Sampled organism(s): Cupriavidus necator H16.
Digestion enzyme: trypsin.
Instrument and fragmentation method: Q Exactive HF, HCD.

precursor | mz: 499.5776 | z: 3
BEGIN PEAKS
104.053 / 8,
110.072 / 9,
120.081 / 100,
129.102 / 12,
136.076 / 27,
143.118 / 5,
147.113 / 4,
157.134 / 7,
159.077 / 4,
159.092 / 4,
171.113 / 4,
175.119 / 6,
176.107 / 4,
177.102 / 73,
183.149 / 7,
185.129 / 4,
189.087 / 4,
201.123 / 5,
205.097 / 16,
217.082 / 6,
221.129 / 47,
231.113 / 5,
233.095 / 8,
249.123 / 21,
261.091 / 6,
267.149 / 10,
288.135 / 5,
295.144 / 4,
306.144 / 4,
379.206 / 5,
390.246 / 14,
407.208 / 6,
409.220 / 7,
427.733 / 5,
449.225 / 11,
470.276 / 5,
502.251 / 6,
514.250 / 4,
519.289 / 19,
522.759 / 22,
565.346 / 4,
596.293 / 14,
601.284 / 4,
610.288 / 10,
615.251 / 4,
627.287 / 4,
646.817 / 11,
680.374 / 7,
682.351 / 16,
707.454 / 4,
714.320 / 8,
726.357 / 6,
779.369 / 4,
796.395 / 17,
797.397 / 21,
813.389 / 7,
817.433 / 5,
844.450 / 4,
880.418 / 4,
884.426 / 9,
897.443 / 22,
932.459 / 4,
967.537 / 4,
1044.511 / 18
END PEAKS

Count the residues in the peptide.
12 residues long.

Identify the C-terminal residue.
Lysine, i.e. K.

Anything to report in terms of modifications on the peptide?
Nope.

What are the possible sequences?
1) GFTFFTNYESRK - confident

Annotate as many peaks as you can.
F immonium 120.081; a2 177.102; int FT-CO 221.129; Y immonium 136.076; y8²⁺ 522.759; y7 897.443; int FT 249.123; y4 519.289; y8 1044.511; y6 796.395; y5 682.351; b2 205.097; y3 390.246; y9²⁺ 596.293; y1-H2O 129.102; y10²⁺ 646.817; y7²⁺ 449.225; int FF-CO 267.149; int ES 217.082; int FT-H2O 231.113; b3-H2O 288.135; b3 306.144; y7-NH3 880.418; y6-NH3 779.369; int ES-CO 189.087; y1 147.113; y8-NH3²⁺ 514.250; int FF 295.144

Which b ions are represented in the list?
b2 and b3.

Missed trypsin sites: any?
Yes, 1; the enzyme did not cut after R11.

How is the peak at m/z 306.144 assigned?
What appears at m/z 306.144 is b3, namely the first 3 residues (GFT), charge 1+.

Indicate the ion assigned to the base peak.
For m/z 120.081, the assignment is F immonium: the immonium ion of phenylalanine.